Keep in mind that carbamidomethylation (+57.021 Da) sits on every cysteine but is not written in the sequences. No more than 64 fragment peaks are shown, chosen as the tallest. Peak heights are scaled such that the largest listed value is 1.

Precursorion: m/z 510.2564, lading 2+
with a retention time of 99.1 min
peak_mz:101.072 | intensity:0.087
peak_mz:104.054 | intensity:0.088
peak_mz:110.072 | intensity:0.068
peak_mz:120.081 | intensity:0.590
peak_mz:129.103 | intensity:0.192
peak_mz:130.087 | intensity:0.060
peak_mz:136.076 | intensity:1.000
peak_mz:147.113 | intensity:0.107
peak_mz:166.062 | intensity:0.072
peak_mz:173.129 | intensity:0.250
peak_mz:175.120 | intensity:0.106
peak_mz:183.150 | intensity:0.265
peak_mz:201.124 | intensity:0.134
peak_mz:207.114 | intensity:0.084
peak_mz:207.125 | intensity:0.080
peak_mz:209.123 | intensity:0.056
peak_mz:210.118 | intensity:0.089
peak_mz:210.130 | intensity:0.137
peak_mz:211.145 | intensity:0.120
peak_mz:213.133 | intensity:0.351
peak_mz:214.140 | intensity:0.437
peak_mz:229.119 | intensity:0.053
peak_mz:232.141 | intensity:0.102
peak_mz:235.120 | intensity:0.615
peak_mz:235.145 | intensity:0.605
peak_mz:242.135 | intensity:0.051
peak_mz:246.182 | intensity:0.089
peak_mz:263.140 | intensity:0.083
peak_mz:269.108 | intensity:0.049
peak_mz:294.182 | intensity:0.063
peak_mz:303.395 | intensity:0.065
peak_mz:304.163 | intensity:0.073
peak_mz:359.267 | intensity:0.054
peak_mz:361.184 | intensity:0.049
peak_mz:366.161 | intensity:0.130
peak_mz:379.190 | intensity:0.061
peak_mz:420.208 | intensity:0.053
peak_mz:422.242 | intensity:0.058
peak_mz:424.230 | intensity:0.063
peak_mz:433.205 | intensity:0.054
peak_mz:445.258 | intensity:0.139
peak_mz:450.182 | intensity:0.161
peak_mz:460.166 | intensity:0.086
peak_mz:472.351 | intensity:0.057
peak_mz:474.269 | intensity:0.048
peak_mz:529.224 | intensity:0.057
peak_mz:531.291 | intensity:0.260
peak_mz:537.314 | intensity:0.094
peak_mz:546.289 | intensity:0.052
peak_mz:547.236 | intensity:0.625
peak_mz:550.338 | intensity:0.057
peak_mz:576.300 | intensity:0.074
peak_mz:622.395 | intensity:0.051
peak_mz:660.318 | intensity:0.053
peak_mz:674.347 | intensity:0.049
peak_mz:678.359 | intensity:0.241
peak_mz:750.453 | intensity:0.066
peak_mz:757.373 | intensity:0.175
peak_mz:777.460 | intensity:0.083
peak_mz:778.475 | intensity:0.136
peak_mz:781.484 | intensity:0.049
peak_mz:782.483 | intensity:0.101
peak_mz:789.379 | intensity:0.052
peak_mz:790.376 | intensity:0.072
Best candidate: VYPLPHMY
Chance of being right: 95%
Also possible: none
Modified residues: none; Monoisotopic mass: 1018.4946 Da; Error: +3.6 ppm; Bonds covered: 4 of 7; Protein match: Succinate dehydrogenase [ubiquinone] iron-sulfur subunit, mitochondrial (SdhB, P21914); Residues: 134-141; Organism: Drosophila melanogaster; Specificity: one end was not made by the enzyme; Order not shown by the fragments: V1-Y2, H6-Y8
Assigned peaks: imm Y (136.076); y4 (547.236); a2 (235.145); y6 (757.373); y3 (450.182); int PLPH (445.258); int PHM (366.161); imm M (104.054); b2 (263.140); int PLPHM (576.300); imm H (110.072); y6²⁺ (379.190); y4-H2O (529.224); y5 (660.318)

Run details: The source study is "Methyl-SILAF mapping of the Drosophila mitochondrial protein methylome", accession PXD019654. Organism of origin: Drosophila melanogaster. Proteolysis was carried out with trypsin. Fragmentation = HCD.